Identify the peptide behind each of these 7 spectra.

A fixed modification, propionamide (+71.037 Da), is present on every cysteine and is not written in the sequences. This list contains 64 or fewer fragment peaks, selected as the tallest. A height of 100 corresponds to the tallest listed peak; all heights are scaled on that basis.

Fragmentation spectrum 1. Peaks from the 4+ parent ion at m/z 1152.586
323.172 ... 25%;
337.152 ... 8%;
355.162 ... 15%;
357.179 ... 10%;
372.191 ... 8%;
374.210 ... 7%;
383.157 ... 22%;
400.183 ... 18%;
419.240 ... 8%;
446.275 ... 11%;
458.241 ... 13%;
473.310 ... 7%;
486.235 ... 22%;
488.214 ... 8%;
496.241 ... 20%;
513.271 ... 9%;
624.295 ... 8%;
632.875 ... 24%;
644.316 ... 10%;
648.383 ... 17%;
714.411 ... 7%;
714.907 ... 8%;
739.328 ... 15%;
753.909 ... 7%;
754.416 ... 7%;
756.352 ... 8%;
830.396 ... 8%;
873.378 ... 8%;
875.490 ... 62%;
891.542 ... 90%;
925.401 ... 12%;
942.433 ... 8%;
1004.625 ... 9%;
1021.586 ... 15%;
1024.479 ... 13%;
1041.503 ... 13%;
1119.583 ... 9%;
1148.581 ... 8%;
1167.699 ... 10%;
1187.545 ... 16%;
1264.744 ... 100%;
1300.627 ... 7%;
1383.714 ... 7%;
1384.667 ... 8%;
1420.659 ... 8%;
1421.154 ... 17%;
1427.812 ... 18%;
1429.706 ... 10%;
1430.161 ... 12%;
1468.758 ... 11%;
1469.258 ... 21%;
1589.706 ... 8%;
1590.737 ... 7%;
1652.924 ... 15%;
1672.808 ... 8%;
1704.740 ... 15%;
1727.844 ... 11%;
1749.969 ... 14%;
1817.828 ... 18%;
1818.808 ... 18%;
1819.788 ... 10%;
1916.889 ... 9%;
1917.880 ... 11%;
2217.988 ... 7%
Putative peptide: QDGVLQDWVIDDCIGNWWRPNFEPPQYPYIPAHITKPK
Est. probability: 90%
Fragment matches:
m/z 323.17: PPQ internal
m/z 357.18: LQD internal
m/z 372.19: a4
m/z 374.21: PYI internal
m/z 383.16: b4-NH3
m/z 400.18: b4
m/z 419.24: IPAH internal
m/z 446.28: y8++
m/z 473.31: y4
m/z 486.24: PPQY internal
m/z 488.21: PNFE internal
m/z 496.24: b5-NH3
m/z 513.27: b5
m/z 624.30: b6-NH3
m/z 632.88: y11++
m/z 648.38: PAHITK internal
m/z 714.41: y12++
m/z 714.91: y12++ iso1
m/z 739.33: b7-NH3
m/z 756.35: b7
m/z 875.49: y15++
m/z 891.54: y8
m/z 925.40: b8-NH3
m/z 942.43: b8
m/z 1004.63: y9
m/z 1024.48: b9-NH3
m/z 1041.50: b9
m/z 1167.70: y10
m/z 1264.74: y11
m/z 1420.66: b23-H2O++
m/z 1421.15: b23-NH3++
m/z 1427.81: y12
m/z 1468.76: y24++
m/z 1469.26: y24++ iso1
m/z 1590.74: b26++
m/z 1652.92: y14
m/z 1749.97: y15

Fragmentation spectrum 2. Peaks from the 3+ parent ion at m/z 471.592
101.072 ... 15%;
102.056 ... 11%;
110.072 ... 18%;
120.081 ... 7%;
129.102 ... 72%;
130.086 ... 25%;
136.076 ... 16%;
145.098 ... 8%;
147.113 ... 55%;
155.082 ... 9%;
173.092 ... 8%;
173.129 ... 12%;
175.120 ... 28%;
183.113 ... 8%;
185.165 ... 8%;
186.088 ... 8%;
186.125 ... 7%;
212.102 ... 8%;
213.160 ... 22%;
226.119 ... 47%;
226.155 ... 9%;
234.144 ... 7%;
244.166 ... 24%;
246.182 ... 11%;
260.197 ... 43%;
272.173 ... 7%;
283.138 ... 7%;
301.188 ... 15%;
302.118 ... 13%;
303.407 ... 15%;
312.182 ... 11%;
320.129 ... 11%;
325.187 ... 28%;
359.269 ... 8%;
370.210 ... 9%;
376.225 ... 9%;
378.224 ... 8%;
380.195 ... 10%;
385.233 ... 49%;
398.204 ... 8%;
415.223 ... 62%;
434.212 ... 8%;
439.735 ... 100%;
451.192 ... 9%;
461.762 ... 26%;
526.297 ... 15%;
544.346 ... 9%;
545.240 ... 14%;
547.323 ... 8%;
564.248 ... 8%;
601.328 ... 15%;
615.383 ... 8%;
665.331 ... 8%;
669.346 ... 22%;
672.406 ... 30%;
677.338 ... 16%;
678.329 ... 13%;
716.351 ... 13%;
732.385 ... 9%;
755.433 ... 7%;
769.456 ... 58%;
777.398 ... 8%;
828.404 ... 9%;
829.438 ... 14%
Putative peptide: ATM(ox)PQVPGGSVKPK
Est. probability: 99%
Fragment matches:
m/z 101.07: Imm-Q
m/z 129.10: y1-H2O
m/z 130.09: y1-NH3
m/z 145.10: a2
m/z 147.11: y1
m/z 155.08: b2-H2O
m/z 173.09: b2
m/z 212.10: PGG internal
m/z 226.16: y2-H2O
m/z 244.17: y2
m/z 302.12: b3-H2O
m/z 320.13: b3
m/z 325.19: PQV internal
m/z 376.23: y8-H2O++
m/z 385.23: y8++
m/z 398.20: PGGSV internal
m/z 526.30: PGGSVK internal
m/z 545.24: b5
m/z 547.32: y11++
m/z 615.38: y6
m/z 672.41: y7
m/z 769.46: y8

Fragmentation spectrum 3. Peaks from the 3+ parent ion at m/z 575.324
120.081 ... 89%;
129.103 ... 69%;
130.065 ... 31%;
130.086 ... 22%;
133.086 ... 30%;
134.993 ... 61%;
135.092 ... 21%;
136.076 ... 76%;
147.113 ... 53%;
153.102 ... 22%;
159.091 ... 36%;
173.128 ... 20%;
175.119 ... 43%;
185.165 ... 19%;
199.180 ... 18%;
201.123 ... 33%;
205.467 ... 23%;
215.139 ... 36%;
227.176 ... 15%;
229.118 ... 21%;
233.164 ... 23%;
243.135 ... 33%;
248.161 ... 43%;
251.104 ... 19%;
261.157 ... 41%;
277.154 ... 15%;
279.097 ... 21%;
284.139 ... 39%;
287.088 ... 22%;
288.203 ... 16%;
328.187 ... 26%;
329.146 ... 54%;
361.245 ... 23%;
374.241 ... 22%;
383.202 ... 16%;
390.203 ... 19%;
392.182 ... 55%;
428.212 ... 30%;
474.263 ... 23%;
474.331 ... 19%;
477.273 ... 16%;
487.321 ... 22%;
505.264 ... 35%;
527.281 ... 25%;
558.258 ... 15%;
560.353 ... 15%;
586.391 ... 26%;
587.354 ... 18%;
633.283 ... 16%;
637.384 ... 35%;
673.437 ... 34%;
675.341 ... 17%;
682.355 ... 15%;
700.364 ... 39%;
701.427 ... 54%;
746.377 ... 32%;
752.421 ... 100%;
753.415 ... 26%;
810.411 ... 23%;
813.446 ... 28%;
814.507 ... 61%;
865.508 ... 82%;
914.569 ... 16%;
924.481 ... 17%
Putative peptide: LEFLGDAILDYLITK
Est. probability: 99%
Fragment matches:
m/z 120.08: Imm-F
m/z 129.10: y1-H2O
m/z 130.09: y1-NH3
m/z 136.08: Imm-Y
m/z 147.11: y1
m/z 215.14: a2
m/z 243.14: b2
m/z 248.16: y2
m/z 361.25: y3
m/z 390.20: b3
m/z 392.18: LDY internal
m/z 474.33: y4
m/z 505.26: ILDY internal
m/z 675.34: b6
m/z 746.38: b7
m/z 752.42: y6
m/z 865.51: y7

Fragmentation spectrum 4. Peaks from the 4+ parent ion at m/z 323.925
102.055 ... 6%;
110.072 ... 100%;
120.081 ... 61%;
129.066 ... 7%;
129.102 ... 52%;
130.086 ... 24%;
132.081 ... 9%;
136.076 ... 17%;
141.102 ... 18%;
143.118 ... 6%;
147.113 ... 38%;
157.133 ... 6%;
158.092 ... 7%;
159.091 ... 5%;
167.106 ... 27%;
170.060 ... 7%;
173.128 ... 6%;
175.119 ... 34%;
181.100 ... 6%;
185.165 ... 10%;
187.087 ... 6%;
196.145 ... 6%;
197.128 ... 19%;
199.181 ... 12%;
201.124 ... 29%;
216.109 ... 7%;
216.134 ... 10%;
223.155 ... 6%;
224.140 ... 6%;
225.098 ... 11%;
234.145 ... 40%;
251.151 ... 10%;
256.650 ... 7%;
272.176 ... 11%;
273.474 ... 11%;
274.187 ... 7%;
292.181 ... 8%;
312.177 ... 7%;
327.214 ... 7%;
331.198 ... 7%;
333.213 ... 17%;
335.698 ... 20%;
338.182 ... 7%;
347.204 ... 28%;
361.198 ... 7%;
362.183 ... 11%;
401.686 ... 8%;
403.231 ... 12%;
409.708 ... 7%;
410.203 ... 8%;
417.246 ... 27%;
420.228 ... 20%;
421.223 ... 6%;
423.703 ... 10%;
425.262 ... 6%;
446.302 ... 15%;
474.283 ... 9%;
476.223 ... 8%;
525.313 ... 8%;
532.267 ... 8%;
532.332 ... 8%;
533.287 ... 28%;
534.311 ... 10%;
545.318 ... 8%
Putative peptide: (pyro)-QIHNFSHLVSK
Est. probability: 99%
Fragment matches:
m/z 110.07: Imm-H
m/z 120.08: Imm-F
m/z 129.10: y1-H2O
m/z 130.09: y1-NH3
m/z 147.11: y1
m/z 197.13: a2
m/z 216.13: y2-H2O
m/z 234.15: y2
m/z 292.18: y5++
m/z 333.21: y3
m/z 335.70: y6++
m/z 338.18: SHL internal
m/z 362.18: b3
m/z 446.30: y4
m/z 476.22: b4

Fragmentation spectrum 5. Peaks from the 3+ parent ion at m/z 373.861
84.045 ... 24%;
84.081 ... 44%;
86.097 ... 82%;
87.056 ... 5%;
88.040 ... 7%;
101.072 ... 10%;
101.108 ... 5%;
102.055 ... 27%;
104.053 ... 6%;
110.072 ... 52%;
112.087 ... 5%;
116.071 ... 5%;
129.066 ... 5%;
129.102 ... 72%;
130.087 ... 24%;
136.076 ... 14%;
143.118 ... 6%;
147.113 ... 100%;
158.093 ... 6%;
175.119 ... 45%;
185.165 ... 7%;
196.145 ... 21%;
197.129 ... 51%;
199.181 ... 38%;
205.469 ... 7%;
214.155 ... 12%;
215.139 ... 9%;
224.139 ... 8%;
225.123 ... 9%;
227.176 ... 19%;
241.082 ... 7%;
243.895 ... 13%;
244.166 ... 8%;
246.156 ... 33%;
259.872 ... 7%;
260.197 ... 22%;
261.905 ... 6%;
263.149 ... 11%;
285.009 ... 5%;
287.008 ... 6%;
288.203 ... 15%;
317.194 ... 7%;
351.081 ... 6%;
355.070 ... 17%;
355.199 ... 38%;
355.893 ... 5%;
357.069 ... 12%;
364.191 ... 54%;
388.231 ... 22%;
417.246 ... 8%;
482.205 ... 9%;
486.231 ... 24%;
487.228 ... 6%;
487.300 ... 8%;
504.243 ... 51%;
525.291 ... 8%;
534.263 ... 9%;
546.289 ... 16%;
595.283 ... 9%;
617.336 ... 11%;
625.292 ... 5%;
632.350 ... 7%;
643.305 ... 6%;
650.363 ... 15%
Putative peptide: HGDTALHAAAR
Est. probability: 99%
Fragment matches:
m/z 86.10: Imm-L/I
m/z 88.04: Imm-D
m/z 110.07: Imm-H
m/z 112.09: Imm-R-NH3
m/z 158.09: y1-NH3
m/z 175.12: y1
m/z 246.16: y2
m/z 263.15: y5++
m/z 317.19: y3
m/z 388.23: y4
m/z 482.21: b5
m/z 525.29: y5
m/z 595.28: b6

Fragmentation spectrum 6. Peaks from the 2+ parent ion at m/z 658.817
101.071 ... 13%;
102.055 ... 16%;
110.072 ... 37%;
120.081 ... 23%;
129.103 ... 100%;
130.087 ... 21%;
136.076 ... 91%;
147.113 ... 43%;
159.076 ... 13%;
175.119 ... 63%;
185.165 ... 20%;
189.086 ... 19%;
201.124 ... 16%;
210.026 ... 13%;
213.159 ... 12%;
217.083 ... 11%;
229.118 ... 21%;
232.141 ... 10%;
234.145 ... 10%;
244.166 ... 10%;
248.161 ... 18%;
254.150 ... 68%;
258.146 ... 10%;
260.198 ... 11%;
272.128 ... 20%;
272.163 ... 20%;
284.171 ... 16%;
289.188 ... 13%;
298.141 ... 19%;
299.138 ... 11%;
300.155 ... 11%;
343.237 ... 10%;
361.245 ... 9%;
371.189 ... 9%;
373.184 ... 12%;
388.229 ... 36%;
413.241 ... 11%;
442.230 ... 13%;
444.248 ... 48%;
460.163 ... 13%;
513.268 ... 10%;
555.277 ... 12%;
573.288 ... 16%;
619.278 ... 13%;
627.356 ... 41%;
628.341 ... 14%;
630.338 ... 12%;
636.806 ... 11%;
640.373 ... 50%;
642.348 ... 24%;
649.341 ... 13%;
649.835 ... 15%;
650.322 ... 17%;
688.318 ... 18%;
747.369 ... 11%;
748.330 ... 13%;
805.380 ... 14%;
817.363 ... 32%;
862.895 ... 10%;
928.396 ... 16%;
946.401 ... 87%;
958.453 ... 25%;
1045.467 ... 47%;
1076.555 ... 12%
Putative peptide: ASLVEEDEPAEK
Est. probability: 99%
Fragment matches:
m/z 102.06: Imm-E
m/z 129.10: y1-H2O
m/z 130.09: y1-NH3
m/z 147.11: y1
m/z 159.08: b2
m/z 244.17: a3
m/z 254.15: b3-H2O
m/z 258.15: y2-H2O
m/z 272.16: b3
m/z 298.14: EPA internal
m/z 444.25: y4
m/z 555.28: y5-H2O
m/z 573.29: y5
m/z 688.32: y6
m/z 817.36: y7
m/z 928.40: y8-H2O
m/z 946.40: y8
m/z 1045.47: y9

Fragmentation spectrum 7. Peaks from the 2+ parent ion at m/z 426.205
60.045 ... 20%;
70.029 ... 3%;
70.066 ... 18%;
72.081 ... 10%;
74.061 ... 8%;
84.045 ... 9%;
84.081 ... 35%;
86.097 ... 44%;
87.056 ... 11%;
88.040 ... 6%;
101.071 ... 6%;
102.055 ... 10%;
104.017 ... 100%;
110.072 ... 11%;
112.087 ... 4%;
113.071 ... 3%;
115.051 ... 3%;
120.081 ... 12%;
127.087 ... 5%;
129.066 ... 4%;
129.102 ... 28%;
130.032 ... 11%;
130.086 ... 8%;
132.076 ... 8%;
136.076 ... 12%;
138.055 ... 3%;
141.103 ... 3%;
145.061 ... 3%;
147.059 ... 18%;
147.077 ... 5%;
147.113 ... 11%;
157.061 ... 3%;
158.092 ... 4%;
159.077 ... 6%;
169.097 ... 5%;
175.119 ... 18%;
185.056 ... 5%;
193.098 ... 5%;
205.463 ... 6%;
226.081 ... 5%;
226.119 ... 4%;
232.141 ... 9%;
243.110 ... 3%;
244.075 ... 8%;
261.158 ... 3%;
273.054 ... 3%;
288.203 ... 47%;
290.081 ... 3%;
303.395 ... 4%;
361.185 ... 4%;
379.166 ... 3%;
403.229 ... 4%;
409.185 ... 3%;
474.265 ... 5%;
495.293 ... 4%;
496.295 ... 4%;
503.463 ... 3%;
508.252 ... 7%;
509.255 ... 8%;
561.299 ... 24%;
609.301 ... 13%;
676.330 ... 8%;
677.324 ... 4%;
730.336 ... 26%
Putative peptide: NQTFEGR
Est. probability: 90%
Fragment matches:
m/z 74.06: Imm-T
m/z 84.05: Imm-E-H2O
m/z 87.06: a1
m/z 101.07: Imm-Q
m/z 102.06: Imm-E
m/z 112.09: Imm-R-NH3
m/z 120.08: Imm-F
m/z 158.09: y1-NH3
m/z 175.12: y1
m/z 226.08: b2-NH3
m/z 232.14: y2
m/z 243.11: b2
m/z 361.19: y3
m/z 508.25: y4
m/z 609.30: y5

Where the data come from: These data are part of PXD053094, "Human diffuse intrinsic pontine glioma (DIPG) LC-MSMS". Biological source: Homo sapiens. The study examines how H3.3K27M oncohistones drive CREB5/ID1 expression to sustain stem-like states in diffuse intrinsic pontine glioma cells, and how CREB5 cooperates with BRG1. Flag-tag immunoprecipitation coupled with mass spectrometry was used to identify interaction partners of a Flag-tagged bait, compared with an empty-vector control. The sample: material: anti-Flag immunoprecipitate from whole-cell lysate; extract: Flag affinity pull-down, SDS-PAGE gel bands. Cleaved with trypsin. Acquisition details: instrument Q Exactive HF, fragmentation HCD.